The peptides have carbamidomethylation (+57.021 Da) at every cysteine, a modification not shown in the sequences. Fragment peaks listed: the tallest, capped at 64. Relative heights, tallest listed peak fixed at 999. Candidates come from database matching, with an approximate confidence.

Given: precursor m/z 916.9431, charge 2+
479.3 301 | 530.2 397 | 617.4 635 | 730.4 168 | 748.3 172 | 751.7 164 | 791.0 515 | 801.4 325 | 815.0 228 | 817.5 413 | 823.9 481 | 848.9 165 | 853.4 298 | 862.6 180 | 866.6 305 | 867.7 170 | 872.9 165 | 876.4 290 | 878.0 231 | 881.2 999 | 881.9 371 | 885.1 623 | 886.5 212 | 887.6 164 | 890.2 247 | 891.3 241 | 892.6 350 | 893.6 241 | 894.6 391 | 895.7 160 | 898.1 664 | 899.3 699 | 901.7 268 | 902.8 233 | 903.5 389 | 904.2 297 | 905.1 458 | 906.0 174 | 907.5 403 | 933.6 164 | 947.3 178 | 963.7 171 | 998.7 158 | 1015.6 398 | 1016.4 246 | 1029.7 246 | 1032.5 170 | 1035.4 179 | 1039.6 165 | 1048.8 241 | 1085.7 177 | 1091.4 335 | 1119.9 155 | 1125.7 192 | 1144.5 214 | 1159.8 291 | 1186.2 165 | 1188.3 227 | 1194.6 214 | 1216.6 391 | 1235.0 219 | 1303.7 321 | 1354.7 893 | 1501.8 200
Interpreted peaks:
530.2,y4
617.4,y5 +S
730.4,y6 +L
801.4,y7 +A
1029.7,y9 +LD
1144.5,y10 +D
1354.7,y12 +PL
1501.8,y13 +M(ox)
751.7,y13++
479.3,b4
1032.5,b9
1216.6,b11 +AL
1303.7,b12 +S
907.5,parent-H2O++
Putative peptide: M(ox)LAM(ox)PLDLDALSPEER - near certain, 99%
Chemical formula: C77H129N19O28S2; Calculated monoisotopic mass: 1831.8696 Da; Precursor mass error: +1.1 ppm; Explained intensity: 25%; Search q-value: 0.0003; From protein: Large ribosomal subunit protein mL55 (Mrpl55, Q9CZ83); Species: Mus musculus; Neutral mass: 1831.872 Da

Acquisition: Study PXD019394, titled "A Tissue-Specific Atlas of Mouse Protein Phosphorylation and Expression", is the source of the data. The sample is from Mus musculus. Conditions of this sample: run type: fraction series; material: brain; extract: whole proteome, in-gel tryptic digest; fraction: 12. Proteins were proteolysed with trypsin. Fragment spectra were generated by CID and measured on LTQ Orbitrap. Fragment m/z values are accurate only to about 0.5.